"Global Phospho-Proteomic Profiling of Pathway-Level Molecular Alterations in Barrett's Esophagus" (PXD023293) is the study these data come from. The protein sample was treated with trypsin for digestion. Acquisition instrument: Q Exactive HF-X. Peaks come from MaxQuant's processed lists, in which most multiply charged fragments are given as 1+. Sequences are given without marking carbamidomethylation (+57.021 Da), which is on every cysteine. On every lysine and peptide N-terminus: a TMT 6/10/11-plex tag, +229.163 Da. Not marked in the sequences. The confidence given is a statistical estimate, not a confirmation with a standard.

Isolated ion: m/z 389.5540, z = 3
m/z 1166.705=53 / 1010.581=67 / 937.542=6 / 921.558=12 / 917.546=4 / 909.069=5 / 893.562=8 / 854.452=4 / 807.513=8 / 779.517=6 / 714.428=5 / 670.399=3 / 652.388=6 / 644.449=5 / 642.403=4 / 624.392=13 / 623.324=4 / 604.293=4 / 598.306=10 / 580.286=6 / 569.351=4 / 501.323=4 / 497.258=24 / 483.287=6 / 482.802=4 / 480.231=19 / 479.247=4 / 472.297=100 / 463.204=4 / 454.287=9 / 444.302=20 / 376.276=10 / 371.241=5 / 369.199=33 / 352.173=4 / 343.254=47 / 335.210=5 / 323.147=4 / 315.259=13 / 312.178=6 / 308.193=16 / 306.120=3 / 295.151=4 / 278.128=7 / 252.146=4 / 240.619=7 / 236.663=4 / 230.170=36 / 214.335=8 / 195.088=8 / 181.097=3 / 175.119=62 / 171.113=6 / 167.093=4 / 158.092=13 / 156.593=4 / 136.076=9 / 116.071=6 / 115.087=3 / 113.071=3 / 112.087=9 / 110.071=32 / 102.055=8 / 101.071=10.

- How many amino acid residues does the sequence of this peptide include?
  Length: 8 residues.

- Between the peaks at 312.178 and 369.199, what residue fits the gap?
  Here the gap is 57.021, a match for glycine (G) with its residue mass of 57.021.

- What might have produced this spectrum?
  LEPTQGHR
Confidence: 0.99

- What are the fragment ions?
  y1 175.119 | y2 312.178 | y2²⁺ 156.593 | y3 369.199 | y4 497.258 | y5 598.306 | b1 343.254 | b2 472.297 | b3 569.351 | b4 670.399 | y1-NH3 158.092 | y2-NH3 295.151 | y3-NH3 352.173 | y4-H2O 479.247 | y4-NH3 480.231 | y4-NH3²⁺ 240.619 | b2-H2O 454.287 | b4-H2O 652.388 | a1 315.259 | a2 444.302 | a4 642.403 | internal GH-CO 167.093 | internal GH 195.088 | internal QGH 323.147 | Imm-Q 101.071 | Imm-E 102.055 | Imm-H 110.071 | Imm-R-NH3 112.087 | cleaved tag 230.170

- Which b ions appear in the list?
  b1, b2, b3 and b4.